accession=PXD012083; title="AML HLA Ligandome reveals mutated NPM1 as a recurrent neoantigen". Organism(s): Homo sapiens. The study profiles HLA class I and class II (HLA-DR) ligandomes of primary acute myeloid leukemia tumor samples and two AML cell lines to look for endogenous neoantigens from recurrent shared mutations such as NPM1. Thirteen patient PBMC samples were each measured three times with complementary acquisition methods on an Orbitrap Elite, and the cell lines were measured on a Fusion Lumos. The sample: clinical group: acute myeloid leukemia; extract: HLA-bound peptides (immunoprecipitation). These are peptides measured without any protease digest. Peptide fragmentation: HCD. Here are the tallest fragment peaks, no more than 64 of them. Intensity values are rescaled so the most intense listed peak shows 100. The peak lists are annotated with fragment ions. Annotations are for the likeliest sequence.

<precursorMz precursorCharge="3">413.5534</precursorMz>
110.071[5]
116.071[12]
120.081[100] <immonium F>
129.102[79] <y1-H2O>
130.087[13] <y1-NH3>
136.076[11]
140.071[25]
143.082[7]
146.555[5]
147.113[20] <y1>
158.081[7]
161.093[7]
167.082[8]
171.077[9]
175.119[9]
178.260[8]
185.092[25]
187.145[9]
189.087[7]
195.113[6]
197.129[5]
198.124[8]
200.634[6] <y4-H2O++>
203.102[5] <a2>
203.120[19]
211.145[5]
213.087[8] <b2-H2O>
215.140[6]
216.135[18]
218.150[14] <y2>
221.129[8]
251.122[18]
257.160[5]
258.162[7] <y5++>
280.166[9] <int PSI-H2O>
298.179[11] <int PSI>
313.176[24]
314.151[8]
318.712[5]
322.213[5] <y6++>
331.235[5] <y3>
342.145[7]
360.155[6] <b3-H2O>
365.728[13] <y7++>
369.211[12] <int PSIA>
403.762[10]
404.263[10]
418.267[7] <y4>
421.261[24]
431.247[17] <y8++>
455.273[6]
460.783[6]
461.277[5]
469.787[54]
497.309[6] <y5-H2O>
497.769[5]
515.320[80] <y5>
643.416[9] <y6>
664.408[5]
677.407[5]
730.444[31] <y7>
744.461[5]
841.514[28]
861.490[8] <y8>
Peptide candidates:
  ETFMSKPSIAK (confidence 99%)
Molecular formula: C55H91N13O17S | Theoretical neutral mass: 1237.6377 Da | Mass error: +0.6 ppm | Share of listed intensity explained: 51% | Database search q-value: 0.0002